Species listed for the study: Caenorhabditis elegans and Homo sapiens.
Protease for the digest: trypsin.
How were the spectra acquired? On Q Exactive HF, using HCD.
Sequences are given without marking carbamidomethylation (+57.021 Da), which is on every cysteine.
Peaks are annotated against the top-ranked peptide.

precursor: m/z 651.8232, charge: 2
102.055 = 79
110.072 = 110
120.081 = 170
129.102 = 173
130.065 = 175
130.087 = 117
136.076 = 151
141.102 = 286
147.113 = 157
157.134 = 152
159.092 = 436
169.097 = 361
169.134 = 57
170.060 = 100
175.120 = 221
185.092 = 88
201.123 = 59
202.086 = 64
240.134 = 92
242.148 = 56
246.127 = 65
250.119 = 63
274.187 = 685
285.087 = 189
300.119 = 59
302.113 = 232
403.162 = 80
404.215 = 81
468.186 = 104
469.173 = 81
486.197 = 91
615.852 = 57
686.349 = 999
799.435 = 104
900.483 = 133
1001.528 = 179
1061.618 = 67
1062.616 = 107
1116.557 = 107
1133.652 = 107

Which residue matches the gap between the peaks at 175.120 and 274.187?
Observed 99.067, residue mass 99.068, matched to valine (V).

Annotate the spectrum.
102.055 = immonium E; 141.102 = internal PA-CO; 159.092 = immonium W; 169.097 = internal PA; 175.120 = y1; 274.187 = y2; 302.113 = b2; 403.162 = b3; 486.197 = b4-H2O; 686.349 = y6; 799.435 = y7; 900.483 = y8; 1001.528 = y9; 1116.557 = y10

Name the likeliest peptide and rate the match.
1. WDTTIPAEDVR - 99%